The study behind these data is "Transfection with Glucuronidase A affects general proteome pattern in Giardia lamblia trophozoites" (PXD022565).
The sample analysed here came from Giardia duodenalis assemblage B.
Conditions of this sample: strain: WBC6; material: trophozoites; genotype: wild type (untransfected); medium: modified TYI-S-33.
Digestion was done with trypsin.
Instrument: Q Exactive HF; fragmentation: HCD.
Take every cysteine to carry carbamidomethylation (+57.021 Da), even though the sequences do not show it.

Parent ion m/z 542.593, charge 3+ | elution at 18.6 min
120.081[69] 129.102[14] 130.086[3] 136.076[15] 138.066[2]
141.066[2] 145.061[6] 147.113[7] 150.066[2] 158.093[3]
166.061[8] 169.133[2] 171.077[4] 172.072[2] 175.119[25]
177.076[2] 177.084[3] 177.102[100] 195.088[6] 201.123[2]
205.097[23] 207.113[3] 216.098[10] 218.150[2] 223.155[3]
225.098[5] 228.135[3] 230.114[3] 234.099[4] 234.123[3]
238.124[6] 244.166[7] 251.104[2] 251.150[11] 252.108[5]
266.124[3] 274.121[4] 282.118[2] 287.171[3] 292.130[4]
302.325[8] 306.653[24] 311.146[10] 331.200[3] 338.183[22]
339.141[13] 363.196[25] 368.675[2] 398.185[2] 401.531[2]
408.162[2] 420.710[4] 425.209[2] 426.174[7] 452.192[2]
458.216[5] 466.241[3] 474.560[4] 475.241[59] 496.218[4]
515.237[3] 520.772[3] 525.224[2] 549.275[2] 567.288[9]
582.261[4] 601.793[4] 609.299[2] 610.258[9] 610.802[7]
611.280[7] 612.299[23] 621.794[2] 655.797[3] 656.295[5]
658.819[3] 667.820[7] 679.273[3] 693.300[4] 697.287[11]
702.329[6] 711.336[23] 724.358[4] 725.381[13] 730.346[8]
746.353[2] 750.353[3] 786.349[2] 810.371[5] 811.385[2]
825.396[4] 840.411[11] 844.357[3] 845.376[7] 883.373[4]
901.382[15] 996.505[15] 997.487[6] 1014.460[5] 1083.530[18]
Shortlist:
1. GFSGGHSGVDIHHYR (0.99)
Chemical formula: C71H100N24O21
Calculated mass: 1624.7495 Da
Explained intensity: 70%
Species: Giardia duodenalis
Precursor neutral mass: 1624.757 Da
Order not shown by the fragments: G1-F2, G8-V9
Fragment assignments:
- 175.12: y1 +R
- 338.18: y2 +Y
- 475.24: y3 +H
- 238.12: y3++
- 612.30: y4 +H
- 306.65: y4++
- 725.38: y5 +I
- 363.20: y5++
- 840.41: y6 +D
- 420.71: y6++
- 996.51: y8 +GV
- 1083.53: y9 +S
- 610.80: y10++ +H
- 667.82: y12++ +GG
- 711.34: y13++ +S
- 474.56: y13+++
- 205.10: b2 +GF
- 292.13: b3 +S
- 786.35: b9
- 901.38: b10 +D
- 1014.46: b11 +I
- 158.09: y1-NH3
- 458.22: y3-NH3
- 601.79: y10-H2O++
- 658.82: y12-H2O++
- 702.33: y13-H2O++
- 274.12: b3-H2O
- 525.22: b6-H2O
- 883.37: b10-H2O
- 177.10: a2
- 145.06: internal SG
- 195.09: internal GH
- 223.16: internal IH-CO
- 225.10: internal HS
- 251.15: internal IH
- 252.11: internal GGH
- 282.12: internal GHS
- 339.14: internal SGGH
- 120.08: F immonium
- 136.08: Y immonium